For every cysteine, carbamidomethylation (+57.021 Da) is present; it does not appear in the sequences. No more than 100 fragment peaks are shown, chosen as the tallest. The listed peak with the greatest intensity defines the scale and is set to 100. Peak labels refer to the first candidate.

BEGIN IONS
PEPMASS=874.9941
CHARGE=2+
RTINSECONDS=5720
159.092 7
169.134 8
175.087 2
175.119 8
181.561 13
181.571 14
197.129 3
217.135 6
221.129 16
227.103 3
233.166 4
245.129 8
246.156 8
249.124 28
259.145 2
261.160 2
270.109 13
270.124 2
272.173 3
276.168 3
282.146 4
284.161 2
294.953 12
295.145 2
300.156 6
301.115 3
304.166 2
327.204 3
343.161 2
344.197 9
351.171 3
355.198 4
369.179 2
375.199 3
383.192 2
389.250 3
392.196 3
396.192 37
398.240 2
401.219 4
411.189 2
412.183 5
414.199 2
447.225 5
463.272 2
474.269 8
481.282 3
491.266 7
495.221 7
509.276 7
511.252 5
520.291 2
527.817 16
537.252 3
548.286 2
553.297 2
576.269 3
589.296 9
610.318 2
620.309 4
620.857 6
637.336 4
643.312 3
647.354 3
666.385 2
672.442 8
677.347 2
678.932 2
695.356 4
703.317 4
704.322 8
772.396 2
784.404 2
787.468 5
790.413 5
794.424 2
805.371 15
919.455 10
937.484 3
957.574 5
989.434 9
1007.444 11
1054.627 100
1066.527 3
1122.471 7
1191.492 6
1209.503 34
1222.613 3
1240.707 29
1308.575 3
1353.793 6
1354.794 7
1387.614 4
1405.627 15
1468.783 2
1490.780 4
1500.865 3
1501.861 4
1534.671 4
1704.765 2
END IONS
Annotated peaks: y1 175.119 | y2 276.168 | y3 389.250 | y5 672.442 | y6 787.468 | y7 957.574 | y8 1054.627 | y8²⁺ 527.817 | y9 1240.707 | y9²⁺ 620.857 | y10 1353.793 | y11 1500.865 | b2 249.124 | b3 396.192 | b4 509.276 | b5 695.356 | b4-H2O 491.266 | b5-H2O 677.347 | a2 221.129 | a4 481.282 | internal FL-CO 233.166 | internal FL 261.160 | internal FF 295.145 | internal PK[Acetyl]D 383.192 | internal PK[Acetyl]DK[Acetyl] 553.297 | internal PK[Acetyl]DK[Acetyl]L 666.385 | imm W 159.092 | y10+i 1354.794 | y11+i 1501.861
Possible sequences:
1. TFFLWPK[Acetyl]DK[Acetyl]LLTR (prob. 90%)
PTMs: acetylation on K7 and acetylation on K9 | Elemental formula: C86H129N19O20 | Intensity explained: 46% | Bond coverage: 10 of 12 | From protein: Nucleolar pre-ribosomal-associated protein 2 (URB2, P47108) | Protein positions: 107-119 | Species: Saccharomyces cerevisiae | Residues whose order the peaks leave open: T1-F2, K9-L10

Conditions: Source organism: Saccharomyces cerevisiae. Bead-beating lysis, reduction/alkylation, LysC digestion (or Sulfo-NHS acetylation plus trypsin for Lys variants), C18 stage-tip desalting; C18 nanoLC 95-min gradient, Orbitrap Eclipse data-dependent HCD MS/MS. Experimental condition: material: cells; medium: medium lacking leucine and uracil. Proteins were cut into peptides with trypsin. The fragmentation method was HCD, and the measurements were made on Orbitrap Eclipse.